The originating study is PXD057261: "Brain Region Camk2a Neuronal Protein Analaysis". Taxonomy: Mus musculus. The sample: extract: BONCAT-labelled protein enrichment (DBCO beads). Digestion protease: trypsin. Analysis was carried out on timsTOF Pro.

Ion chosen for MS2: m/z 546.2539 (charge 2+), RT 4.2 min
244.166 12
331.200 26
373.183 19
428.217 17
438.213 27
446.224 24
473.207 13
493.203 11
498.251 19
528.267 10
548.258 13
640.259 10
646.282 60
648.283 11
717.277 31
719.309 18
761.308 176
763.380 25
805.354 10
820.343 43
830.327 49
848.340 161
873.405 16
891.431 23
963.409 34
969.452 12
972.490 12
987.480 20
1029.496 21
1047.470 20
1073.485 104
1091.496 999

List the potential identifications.
TDRGTDDSPK, 0.99

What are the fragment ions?
y2	244.17
y3	331.20
b3	373.18
y4-H2O	428.22
y8++	438.21
y4	446.22
b9++	473.21
b6	646.28
y7	719.31
b7	761.31
a8	820.34
b8-H2O	830.33
b8	848.34
parent	1091.50